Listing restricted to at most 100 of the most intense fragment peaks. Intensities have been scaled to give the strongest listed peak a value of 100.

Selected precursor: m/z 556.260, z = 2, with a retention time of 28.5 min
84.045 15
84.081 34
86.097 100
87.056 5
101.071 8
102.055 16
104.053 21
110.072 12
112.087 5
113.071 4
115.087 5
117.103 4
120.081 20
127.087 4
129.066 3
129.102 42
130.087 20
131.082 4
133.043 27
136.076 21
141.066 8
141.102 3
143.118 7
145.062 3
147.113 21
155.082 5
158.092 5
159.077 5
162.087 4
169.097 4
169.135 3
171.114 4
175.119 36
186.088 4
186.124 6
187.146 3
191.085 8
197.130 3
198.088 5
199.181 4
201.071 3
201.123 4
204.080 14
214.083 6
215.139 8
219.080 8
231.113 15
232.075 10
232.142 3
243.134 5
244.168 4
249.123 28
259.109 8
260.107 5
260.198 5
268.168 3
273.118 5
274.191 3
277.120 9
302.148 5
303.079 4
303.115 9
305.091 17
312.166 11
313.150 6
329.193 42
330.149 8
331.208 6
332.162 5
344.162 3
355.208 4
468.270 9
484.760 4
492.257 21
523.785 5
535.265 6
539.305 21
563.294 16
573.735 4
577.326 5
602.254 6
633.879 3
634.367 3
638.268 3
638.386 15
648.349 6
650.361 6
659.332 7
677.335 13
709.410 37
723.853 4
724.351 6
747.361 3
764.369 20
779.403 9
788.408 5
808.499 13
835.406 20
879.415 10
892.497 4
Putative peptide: EFASNAYPGR 99%
Formula: C49H70N14O16
Theoretical neutral mass: 1110.5094 Da
Ion assignments: {"y3": 329.19, "y1": 175.12, "a2": 249.12, "y4": 492.26, "Imm-Y": 136.08, "y8": 835.41, "y7": 764.37, "Imm-F": 120.08, "a1": 102.06, "y5": 563.29, "Imm-E-H2O": 84.05, "y6": 677.34, "y3-NH3": 312.17, "b2": 277.12, "b2-H2O": 259.11, "b3-H2O": 330.15, "b6-H2O": 602.25, "y1-NH3": 158.09, "Imm-R-NH3": 112.09, "int. ASN": 273.12, "Imm-N": 87.06, "int. AYP": 332.16, "y2": 232.14}

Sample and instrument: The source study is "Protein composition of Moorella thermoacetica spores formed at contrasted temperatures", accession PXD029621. Sample source (organism): Moorella thermoacetica ATCC 39073. Sample details: strain: ATCC 39073; material: spores; treatment: sporulation at 55 °C; medium: meat liver agar; extract: total spore protein extract. Cleaved with trypsin. Instrument: Exactive Plus, HCD.